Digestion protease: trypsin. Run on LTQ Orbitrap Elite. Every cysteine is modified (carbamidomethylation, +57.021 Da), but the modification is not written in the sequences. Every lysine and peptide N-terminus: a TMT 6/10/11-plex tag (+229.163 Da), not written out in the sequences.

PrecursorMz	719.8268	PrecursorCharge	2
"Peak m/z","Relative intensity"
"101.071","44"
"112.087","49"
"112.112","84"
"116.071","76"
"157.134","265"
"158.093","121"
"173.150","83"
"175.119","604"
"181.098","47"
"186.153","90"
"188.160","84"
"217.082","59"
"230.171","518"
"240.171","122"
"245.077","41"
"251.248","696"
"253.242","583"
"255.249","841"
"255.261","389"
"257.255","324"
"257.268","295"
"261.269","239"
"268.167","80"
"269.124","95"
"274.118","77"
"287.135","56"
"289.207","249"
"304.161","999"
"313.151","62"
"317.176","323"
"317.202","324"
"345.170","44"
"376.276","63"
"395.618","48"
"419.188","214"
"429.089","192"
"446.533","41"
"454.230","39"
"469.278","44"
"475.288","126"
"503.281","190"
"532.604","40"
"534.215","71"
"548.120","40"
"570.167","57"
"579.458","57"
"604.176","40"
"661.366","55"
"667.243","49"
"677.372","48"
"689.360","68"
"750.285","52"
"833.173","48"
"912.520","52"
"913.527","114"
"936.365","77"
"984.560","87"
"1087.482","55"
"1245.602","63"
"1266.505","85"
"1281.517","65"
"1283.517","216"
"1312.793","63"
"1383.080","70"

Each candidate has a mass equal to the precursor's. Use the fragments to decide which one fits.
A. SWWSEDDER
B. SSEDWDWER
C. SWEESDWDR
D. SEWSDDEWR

SWWSEDDER, option A.

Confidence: near certain
Identified fragments: 175.12 y1, 304.16 y2, 419.19 y3, 534.22 y4, 750.29 y6, 936.37 y7, 317.20 b1, 503.28 b2, 689.36 b3, 158.09 y1-NH3, 287.14 y2-NH3, 289.21 a1, 475.29 a2, 661.37 a3, 112.09 immonium R-NH3, 230.17 intact tag